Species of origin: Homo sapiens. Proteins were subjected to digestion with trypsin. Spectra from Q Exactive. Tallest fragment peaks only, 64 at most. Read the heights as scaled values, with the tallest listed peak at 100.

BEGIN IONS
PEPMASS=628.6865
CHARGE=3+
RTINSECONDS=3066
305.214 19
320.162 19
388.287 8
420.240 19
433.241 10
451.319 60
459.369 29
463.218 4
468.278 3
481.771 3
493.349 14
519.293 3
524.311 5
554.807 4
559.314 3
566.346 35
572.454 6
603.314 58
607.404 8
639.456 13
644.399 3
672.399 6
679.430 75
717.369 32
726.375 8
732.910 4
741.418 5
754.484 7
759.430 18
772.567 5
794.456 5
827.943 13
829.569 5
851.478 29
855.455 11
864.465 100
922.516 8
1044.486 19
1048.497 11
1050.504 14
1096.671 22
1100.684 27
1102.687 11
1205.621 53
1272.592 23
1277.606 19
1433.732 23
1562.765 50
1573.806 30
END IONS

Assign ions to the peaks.
305.214  cleaved tag
420.240  b1
451.319  y1
481.771  b5++
559.314  b2-NH3
566.346  y2
603.314  b8++
672.399  b3-NH3
679.430  y3
717.369  b10++
732.910  y10++
759.430  b4-NH3
794.456  y4
851.478  y5
922.516  y6
1205.621  b8
1433.732  b10

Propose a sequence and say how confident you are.
* [TMTpro]-DRISWAGDLDK[TMTpro]	confident, 99%

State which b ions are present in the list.
b1, b5, b8 and b10.

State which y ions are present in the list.
y1, y2, y3, y4, y5, y6 and y10.